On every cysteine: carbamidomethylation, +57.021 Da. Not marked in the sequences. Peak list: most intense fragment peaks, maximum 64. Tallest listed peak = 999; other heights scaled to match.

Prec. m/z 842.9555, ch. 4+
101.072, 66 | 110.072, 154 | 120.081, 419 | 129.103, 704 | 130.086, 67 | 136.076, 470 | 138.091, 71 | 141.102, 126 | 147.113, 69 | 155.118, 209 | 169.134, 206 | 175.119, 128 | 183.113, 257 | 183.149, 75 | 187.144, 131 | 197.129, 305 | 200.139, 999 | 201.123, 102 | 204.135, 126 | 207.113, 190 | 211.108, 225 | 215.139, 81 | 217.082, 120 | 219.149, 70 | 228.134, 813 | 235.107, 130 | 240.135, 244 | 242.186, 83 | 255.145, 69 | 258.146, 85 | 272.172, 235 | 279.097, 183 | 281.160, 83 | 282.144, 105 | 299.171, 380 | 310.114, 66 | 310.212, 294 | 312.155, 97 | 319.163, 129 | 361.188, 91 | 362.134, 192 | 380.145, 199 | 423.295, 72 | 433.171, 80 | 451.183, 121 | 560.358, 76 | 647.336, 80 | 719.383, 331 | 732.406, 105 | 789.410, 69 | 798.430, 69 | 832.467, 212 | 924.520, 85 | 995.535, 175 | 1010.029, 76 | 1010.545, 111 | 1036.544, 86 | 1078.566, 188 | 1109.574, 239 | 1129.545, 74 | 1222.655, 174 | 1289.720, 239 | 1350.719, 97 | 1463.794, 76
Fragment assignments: y1+ +R (175.119) | y2+ +P (272.172) | y6+ (719.383) | y7+ +L (832.467) | y8+ +Y (995.535) | y9+ +N (1109.574) | y10+ +L (1222.655) | y12+ +LQ (1463.794) | y12++ (732.406) | y19++ (1078.566) | y23++ (1289.720) | b2+ +NL (228.134) | b3+ +A (299.171) | y2-NH3+ (255.145) | b2-NH3+ (211.108) | b3-H2O+ (281.160) | b3-NH3+ (282.144) | a2+ (200.139) | PV-CO internal (169.134) | TL-CO internal (187.144) | PV internal (197.129) | AY-CO internal (207.113) | TL internal (215.139) | DT internal (217.082) | AY internal (235.107) | KL internal (242.186) | YD internal (279.097) | HGN[Deamidated] internal (310.114) | LPV internal (310.212) | YDT-H2O internal (362.134) | YDT internal (380.145) | LPVL internal (423.295) | AYDT internal (451.183) | PVLIH internal (560.358) | Q immonium (101.072) | H immonium (110.072) | Y immonium (136.076)
Possible peptides: {"NLAYDTLPVLIHGN[Deamidated]GPTKLQLNYLGNYIPR": "90%"}
PTMs: deamidation on N14
Theoretical neutral mass: 3367.7929 Da
Precursor mass error: +0.0 ppm
Matched intensity: 68%
Protein match: Procollagen-lysine,2-oxoglutarate 5-dioxygenase 1 (PLOD1, Q02809)
Taxon: Homo sapiens

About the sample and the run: The sample analysed here came from Homo sapiens. Experimental condition: material: fibroblast cells; treatment: interleukin 1-beta; extract: nuclear protein fraction; method: data-dependent LC-MS/MS, Q Exactive, label-free. Proteins were subjected to digestion with trypsin. Precursors were fragmented using HCD.